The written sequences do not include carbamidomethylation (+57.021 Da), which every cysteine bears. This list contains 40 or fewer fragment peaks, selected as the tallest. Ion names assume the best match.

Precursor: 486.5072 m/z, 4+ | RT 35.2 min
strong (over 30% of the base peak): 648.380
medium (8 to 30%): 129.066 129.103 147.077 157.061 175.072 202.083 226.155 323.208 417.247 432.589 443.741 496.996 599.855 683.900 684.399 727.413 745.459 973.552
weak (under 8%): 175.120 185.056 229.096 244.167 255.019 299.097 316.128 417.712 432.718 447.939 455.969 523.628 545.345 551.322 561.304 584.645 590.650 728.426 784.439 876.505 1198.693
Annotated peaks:
m/z 147.077: a2
m/z 157.061: b2-H2O
m/z 175.072: b2
m/z 175.120: y1
m/z 202.083: int(SN)
m/z 226.155: int(PK)
m/z 229.096: int(NN)
m/z 316.128: int(SNN)
m/z 323.208: int(PPK)
m/z 417.247: y3
m/z 432.589: y11 3+
m/z 545.345: y4
m/z 551.322: y9 2+
m/z 561.304: y15 3+
m/z 599.855: y10 2+
m/z 648.380: y11 2+
m/z 683.900: y12 2+
m/z 684.399: y12 2+ M+1
m/z 727.413: y13 2+
m/z 728.426: y6-NH3
m/z 745.459: y6
m/z 784.439: y14 2+
m/z 876.505: y7
m/z 973.552: y8
m/z 1198.693: y10
Proposed sequence: SSSNNSAPPKPMSLKIER [99%]
Mods: none | Error: +2.8 ppm | Share of listed intensity explained: 74% | Species: Homo sapiens | Measured neutral mass: 1942.000 Da

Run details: The biological material was derived from Homo sapiens. The proteins underwent trypsin digestion. MS2 fragmentation method: HCD.